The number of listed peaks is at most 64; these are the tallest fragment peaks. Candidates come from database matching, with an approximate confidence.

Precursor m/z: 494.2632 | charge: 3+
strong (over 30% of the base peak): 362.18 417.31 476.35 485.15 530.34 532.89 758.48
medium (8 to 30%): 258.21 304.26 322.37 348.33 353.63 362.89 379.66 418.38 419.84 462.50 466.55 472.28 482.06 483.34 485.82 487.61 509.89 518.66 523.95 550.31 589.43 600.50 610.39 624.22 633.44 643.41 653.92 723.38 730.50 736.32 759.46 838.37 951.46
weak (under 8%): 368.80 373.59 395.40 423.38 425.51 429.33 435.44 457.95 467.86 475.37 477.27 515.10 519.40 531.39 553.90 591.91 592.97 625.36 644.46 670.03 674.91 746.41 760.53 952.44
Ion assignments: y2+ +ER 304.26, y3+ +I 417.31, y4+ +L 530.34, y5+ +L 643.41, y5++ 322.37, y6+ +D 758.48, y6++ 379.66, y7++ +V 429.33, y10++ +ENV 600.50, b6+ 624.22, b7+ +V 723.38, b7++ 362.18, b8+ +D 838.37, b8++ 419.84, b9+ +L 951.46, b9++ 476.35, b10++ +L 532.89, b11++ +I 589.43, b12++ +E 653.92, b10-H2O++ 523.95, y3+ isotope 418.38, y4+ isotope 531.39, y5+ isotope 644.46, y6+ isotope 759.46, b9+ isotope 952.44
Proposed peptide: SGHENVVDLLIER
How sure: very high
Chemical formula: C63H105N19O22 | Calculated monoisotopic mass: 1479.7682 Da | Bond coverage: 8 of 12

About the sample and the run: Derived from Magallana gigas. Experimental condition: material: gill mitochondria; extract: phosphoprotein-enriched mitochondrial proteins. The digest was prepared with trypsin. Fragment masses are of low resolution, good to about 0.5 m/z.